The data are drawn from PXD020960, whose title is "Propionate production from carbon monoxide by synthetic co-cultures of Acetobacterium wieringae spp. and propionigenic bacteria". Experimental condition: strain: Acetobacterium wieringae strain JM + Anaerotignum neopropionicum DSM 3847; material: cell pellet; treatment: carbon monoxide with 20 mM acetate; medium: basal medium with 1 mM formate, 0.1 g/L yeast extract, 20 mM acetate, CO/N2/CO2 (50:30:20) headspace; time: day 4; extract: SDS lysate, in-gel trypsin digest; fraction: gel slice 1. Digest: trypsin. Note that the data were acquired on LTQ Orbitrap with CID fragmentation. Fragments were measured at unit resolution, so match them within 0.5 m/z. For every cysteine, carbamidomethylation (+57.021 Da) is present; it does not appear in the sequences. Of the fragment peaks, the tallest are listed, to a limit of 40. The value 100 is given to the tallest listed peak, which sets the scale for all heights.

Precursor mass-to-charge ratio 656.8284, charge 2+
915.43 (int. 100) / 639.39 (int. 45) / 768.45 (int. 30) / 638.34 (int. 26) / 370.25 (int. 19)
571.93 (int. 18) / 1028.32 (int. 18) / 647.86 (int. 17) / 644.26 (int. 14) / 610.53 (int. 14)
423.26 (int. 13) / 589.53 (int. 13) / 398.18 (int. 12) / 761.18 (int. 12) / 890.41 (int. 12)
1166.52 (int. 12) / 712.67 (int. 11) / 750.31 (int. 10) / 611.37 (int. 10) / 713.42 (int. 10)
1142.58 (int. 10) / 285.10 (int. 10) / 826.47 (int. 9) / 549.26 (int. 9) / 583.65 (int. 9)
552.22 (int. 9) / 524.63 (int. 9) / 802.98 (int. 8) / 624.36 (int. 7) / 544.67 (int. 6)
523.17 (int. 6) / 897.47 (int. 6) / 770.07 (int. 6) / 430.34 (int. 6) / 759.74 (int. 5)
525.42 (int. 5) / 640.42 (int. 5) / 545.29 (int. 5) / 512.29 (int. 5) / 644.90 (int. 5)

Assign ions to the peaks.
423.26 -> y_3 +FEK; 552.22 -> y_4 +E; 639.39 -> y_5 +S; 768.45 -> y_6 +E; 915.43 -> y_7 +F; 1142.58 -> y_9 +NI; 571.93 -> y_9(2+); 285.10 -> b_3 +GLN; 398.18 -> b_4 +I; 545.29 -> b_5 +F; 890.41 -> b_8 +ESE; 1166.52 -> b_10 +FE; 750.31 -> y_6-H2O; 897.47 -> y_7-H2O; 370.25 -> a_4; 647.86 -> precursor-H2O(2+); 640.42 -> y_5 M+1

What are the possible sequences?
GLNIFESEFEK
Conf.: 0.99

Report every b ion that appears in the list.
b3, b4, b5, b8 and b10.